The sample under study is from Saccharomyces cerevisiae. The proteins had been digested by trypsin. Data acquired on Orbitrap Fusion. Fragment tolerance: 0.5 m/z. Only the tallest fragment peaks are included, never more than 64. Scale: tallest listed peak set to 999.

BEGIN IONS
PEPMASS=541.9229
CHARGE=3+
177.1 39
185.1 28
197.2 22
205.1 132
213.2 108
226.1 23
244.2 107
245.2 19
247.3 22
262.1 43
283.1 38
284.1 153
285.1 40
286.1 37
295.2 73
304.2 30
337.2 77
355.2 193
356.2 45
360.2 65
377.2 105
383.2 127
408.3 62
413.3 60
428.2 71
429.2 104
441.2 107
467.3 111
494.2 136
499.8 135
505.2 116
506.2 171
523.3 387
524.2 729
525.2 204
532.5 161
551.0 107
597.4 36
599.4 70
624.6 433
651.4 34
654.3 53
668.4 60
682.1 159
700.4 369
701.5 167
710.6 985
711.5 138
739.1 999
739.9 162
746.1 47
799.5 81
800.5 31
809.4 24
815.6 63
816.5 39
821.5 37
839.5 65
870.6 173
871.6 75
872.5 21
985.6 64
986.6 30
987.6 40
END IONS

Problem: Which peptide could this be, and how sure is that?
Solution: FGGDFLD[Carbamidomethyl]FQVHER (prob. 0.90)

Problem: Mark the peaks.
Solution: a2 = 177.1 | b2 = 205.1 | b3-H2O = 244.2 | b3 = 262.1 | y2 = 304.2 | b4 = 377.2 | y6 2+ = 408.3 | y3 = 441.2 | y7 2+ = 494.2 | b5-H2O = 506.2 | y4-NH3 = 523.3 | b5 = 524.2 | b5 iso1 = 525.2 | y8 2+ = 551.0 | y9 2+ = 624.6 | y5 = 668.4 | y10 2+ = 682.1 | y11 2+ = 710.6 | y12 2+ = 739.1 | b7 = 809.4 | y6 = 815.6 | y6 iso1 = 816.5 | y7 = 987.6